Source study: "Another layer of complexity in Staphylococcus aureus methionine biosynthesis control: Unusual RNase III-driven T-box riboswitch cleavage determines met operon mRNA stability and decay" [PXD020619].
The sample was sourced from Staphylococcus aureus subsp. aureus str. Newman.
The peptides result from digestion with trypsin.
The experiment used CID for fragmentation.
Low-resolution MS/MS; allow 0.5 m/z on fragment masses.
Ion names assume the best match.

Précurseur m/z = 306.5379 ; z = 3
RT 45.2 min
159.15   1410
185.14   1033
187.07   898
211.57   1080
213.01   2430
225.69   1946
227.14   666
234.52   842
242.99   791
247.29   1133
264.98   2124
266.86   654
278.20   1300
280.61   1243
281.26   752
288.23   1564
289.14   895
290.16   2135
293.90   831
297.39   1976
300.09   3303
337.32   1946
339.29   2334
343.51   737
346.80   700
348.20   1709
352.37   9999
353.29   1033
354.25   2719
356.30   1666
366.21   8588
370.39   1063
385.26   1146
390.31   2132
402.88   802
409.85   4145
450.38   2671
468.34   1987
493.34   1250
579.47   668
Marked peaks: 339.29 is y3 +LAK[Label:13C(6)15N(2)]; 468.34 is y4 +E; 337.32 is b3 +K[Label:13C(6)15N(2)]SI; 450.38 is b4 +I; 579.47 is b5 +E; 290.16 is b5^2; 346.80 is b6^2 +L; 281.26 is b5-H2O^2; 225.69 is b4^2 or y4-H2O^2
Leading candidate: K[Label:13C(6)15N(2)]SIIELAK[Label:13C(6)15N(2)]
Assignment confidence: fairly confident
Modified residues: a heavy SILAC label on K1 and a heavy SILAC label on K8
Formula: C29[13C]12H76N6[15N]4O12
Intensity explained: 20%
Bond coverage: 4 of 7
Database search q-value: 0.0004
From protein: Probable branched-chain-amino-acid aminotransferase (ilvE, P63512)
Position in protein: 262-269
Organism: Staphylococcus aureus
Measured neutral mass: 916.592 Da